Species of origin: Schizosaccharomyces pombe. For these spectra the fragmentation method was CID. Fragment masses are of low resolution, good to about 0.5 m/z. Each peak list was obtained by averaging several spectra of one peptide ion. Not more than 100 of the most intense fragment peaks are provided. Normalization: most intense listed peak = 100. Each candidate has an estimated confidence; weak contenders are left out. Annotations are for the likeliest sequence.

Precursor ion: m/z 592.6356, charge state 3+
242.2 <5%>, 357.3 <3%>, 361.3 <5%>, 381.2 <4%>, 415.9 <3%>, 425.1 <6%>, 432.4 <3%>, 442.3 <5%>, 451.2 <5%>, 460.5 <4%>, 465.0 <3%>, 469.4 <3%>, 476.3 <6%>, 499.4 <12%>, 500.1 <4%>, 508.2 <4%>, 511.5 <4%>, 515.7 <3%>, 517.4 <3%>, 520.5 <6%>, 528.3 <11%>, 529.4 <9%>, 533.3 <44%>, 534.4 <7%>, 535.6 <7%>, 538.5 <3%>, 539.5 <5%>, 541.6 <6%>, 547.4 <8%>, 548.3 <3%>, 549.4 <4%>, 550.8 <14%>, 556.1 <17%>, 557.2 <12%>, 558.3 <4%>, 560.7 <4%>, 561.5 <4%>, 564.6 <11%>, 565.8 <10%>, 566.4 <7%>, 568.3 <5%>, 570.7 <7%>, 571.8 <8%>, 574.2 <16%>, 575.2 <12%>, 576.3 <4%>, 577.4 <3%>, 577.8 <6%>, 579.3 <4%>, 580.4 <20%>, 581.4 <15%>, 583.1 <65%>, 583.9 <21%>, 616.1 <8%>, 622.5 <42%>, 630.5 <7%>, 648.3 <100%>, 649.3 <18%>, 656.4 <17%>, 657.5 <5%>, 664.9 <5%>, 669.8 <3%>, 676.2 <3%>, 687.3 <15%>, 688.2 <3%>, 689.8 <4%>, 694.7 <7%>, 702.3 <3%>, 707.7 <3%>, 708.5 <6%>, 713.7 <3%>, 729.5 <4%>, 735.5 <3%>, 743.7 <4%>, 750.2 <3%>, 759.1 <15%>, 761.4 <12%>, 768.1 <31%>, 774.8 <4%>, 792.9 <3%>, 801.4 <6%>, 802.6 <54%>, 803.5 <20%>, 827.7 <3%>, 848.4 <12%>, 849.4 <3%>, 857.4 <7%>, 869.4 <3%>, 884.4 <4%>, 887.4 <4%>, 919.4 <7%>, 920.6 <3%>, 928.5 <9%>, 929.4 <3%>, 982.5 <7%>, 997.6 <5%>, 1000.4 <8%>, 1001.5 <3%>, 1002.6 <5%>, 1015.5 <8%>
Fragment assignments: b2 242.2, y3 361.3, y4 476.3, b9-H2O^2 499.4, y5 533.3, y5 M+1 534.4, b10-H2O^2 556.1, b11^2 622.5, y6 648.3, y6 M+1 649.3, y14-H2O^2 759.1, y7 761.4, y14^2 768.1, y8 848.4, y8 M+1 849.4, y9 919.4, y9 M+1 920.6, b8 928.5, b8 M+1 929.4
Ranked matches:
- IKPNQLYASIDGDADR | 99%
Modified residues: none; Elemental formula: C76H122N22O27; Protein's organism: Schizosaccharomyces pombe; Order taken from the database: I1-K2, P3-Y7, A14-R16